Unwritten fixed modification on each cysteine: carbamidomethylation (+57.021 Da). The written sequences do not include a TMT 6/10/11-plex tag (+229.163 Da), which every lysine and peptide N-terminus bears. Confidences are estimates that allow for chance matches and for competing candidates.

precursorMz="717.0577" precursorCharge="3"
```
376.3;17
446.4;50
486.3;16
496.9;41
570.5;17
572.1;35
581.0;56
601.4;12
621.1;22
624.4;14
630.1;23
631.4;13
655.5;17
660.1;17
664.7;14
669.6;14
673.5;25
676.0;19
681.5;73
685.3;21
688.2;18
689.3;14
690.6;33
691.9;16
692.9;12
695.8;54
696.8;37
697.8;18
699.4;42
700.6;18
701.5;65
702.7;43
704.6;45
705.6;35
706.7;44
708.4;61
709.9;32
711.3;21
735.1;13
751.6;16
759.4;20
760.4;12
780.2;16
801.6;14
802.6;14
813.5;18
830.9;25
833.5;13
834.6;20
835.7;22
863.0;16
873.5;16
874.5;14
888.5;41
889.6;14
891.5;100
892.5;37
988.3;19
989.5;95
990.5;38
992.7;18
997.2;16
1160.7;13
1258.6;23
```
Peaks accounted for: y5 624.4 | y6 +G 681.5 | y8 +PI 891.5 | y8^2 446.4 | y9 +T 992.7 | y9^2 496.9 | y11 +PA 1160.7 | y11^2 581.0 | y12^2 +T 631.4 | y13^2 +E 695.8 | b4 759.4 | b5 +E 888.5 | b6 +T 989.5 | b9 +PAT 1258.6 | b9^2 630.1 | b11^2 +PI 735.1 | b14^2 +GQA 863.0 | b16^2 +IH 988.3 | y14-H2O^2 751.6 | b8-H2O^2 570.5 | b10-H2O^2 669.6 | p-H2O^3 711.3 | b5 iso1 889.6 | y8 iso1 892.5 | b6 iso1 990.5
Best candidate: LWTEETPATPIGQAIHR
Assignment confidence: 99%
Modified residues: only the fixed ones; Formula: C94[13C]4H154N25[15N]O28; Monoisotopic mass: 2148.1530 Da; Mass error: -0.8 ppm; Intensity explained: 47%; Bonds covered: 9 of 16; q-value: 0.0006; Neutral mass: 2148.151 Da; Order taken from the database: L1-E4, P7-A8, P10-I11, Q13-A14, I15-H16

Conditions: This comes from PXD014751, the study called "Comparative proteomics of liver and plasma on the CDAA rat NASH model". Sample from Rattus norvegicus. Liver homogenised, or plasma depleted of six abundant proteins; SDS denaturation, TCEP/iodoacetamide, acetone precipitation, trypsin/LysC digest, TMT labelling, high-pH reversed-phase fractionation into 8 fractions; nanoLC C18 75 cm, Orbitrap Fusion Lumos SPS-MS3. Sample conditions: strain: Han Wistar (RjHan:WI); time: 12 weeks on diet; diet: CDAA and CSAA animals mixed in one TMT plex. enzyme=trypsin. For these measurements the instrument was Orbitrap Fusion Lumos and fragmentation was done by CID. Expect fragment mass errors of up to 0.5 m/z.